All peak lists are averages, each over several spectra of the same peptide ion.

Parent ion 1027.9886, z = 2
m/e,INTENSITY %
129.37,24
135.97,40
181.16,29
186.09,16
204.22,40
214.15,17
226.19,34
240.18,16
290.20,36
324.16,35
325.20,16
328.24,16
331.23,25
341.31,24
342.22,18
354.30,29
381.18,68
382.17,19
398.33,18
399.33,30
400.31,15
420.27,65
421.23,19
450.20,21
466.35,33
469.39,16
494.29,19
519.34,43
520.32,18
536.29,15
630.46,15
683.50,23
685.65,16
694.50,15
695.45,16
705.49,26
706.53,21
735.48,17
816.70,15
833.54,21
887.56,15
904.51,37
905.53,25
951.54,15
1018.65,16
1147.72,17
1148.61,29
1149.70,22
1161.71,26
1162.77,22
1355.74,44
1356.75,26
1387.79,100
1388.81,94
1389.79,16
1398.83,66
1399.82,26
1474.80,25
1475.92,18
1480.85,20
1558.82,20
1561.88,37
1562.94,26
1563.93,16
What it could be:
1. YC(+57.02)GLSSPEGSLAQSVVSEGK, 99%
Mods: carbamidomethylation on C2
Formula: C86H139N23O33S
Monoisotopic mass: 2053.9626 Da
Matched intensity: 50%
Backbone bonds with an ion: 13 of 19
Residues whose order the peaks leave open: Y1-C2, P7-E8, S10-L11, S14-V15, S17-E18, G19-K20
Ions assigned: 1387.79 y14, 1388.81 y14 M+1, 381.18 b3, 420.27 y4, 519.34 y5, 204.22 y2, 1561.88 y16, 904.51 y9, 324.16 b2, 466.35 a4, 1562.94 y16 M+1, 1161.71 y12, 705.49 y7, 1474.80 y15, 905.53 y9 M+1, 1162.77 y12 M+1, 833.54 y8, 494.29 b4, 382.17 b3 M+1, 421.23 y4 M+1, 1475.92 y15 M+1, 520.32 y5 M+1, 186.09 y2-H2O, 951.54 b9, 694.50 y14²⁺, 887.56 y9-NH3

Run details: The specimen is from Zea mays. Ions fragmented via HCD. Low-resolution MS/MS; allow 0.5 m/z on fragment masses.